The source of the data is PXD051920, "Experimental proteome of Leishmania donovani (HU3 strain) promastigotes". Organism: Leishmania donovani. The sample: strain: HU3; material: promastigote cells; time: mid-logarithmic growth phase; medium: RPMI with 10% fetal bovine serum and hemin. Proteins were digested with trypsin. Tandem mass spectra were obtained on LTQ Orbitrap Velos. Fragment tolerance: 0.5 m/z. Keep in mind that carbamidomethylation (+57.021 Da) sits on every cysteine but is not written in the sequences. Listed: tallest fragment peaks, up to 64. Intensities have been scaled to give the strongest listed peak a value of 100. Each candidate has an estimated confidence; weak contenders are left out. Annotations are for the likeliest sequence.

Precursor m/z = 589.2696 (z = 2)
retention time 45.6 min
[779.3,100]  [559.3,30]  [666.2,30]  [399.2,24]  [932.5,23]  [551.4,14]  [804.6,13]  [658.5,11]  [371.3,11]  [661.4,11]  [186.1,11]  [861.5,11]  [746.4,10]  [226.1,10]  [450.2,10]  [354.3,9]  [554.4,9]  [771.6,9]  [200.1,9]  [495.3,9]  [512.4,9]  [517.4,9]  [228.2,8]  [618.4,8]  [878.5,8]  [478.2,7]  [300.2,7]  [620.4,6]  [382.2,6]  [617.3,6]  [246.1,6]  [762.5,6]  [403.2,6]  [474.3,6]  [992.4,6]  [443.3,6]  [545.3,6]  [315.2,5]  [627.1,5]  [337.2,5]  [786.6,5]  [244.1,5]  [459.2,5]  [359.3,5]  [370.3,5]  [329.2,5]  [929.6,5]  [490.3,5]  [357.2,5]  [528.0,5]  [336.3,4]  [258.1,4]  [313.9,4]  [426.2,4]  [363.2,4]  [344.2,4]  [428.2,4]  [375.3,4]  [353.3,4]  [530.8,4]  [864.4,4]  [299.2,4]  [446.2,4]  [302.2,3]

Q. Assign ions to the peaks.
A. y3 (450.2), y4 (551.4), y5 (666.2), y6 (779.3), y7 (878.5), y8 (992.4), b2 (186.1), b3 (300.2), b4 (399.2), b5 (512.4), y7-NH3 (861.5), b4-NH3 (382.2), b5-NH3 (495.3), a4 (371.3)

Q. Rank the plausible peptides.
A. ANNVLDTCDR - 99%

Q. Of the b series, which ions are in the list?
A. b2, b3, b4 and b5.